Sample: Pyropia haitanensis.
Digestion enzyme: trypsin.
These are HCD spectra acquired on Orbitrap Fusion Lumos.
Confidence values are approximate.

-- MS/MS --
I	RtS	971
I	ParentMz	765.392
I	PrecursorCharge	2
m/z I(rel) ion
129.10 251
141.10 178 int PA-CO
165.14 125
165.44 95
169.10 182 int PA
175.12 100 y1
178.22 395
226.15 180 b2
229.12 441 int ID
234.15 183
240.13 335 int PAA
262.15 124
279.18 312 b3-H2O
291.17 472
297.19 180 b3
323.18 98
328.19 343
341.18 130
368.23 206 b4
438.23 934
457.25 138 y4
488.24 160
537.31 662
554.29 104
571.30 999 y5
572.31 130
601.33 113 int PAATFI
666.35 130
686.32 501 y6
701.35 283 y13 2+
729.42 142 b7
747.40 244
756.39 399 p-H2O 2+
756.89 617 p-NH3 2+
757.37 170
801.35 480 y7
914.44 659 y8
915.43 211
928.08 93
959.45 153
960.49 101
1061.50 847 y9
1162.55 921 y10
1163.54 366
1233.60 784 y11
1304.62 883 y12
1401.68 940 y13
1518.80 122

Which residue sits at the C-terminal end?
That is arginine (R).

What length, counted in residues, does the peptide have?
14 amino acid residues.

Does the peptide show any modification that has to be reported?
None to report.

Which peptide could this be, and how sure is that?
KPAATFIDDNPNAR
Estimated probability: 99%

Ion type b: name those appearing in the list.
b2, b3, b4 and b7.